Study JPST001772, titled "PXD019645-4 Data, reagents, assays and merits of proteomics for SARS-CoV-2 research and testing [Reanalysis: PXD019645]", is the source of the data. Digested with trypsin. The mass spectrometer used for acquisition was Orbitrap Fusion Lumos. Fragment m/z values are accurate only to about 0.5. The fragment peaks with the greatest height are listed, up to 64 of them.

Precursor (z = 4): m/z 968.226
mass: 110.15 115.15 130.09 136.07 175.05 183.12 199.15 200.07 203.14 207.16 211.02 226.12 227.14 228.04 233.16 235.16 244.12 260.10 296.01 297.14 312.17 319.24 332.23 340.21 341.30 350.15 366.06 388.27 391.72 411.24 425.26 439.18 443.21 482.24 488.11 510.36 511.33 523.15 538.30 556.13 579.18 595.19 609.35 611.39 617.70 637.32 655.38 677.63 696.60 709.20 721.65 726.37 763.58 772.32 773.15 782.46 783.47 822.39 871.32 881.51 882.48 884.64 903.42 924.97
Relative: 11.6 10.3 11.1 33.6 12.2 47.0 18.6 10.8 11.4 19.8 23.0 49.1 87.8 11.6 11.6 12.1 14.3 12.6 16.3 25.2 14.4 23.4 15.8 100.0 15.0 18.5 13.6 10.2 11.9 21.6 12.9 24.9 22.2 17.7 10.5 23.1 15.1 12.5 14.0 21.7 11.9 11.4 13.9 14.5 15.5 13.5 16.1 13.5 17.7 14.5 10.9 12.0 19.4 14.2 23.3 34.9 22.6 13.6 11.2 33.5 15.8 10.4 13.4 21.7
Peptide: DTPELVAYPLPQASSSYM(ox)HGGNPSGSVVMVSGLHQLK [60%] or DTPELVAYPLPQASSSYMHGGNPSGSVVM(ox)VSGLHQLK [25%]
The site of the modification is ambiguous.
Assigned peaks for the leading candidate:
ion	m/z
y2	260.10
y3	388.27
y7	782.46
y8	881.51
b4	443.21
b5	556.13
b6	655.38
b7	726.37
b2-H2O	199.15
b4-H2O	425.26
b5-H2O	538.30
b6-H2O	637.32
b8-H2O	871.32
Imm-H	110.15
Imm-Y	136.07
y7 isotope	783.47
y8 isotope	882.48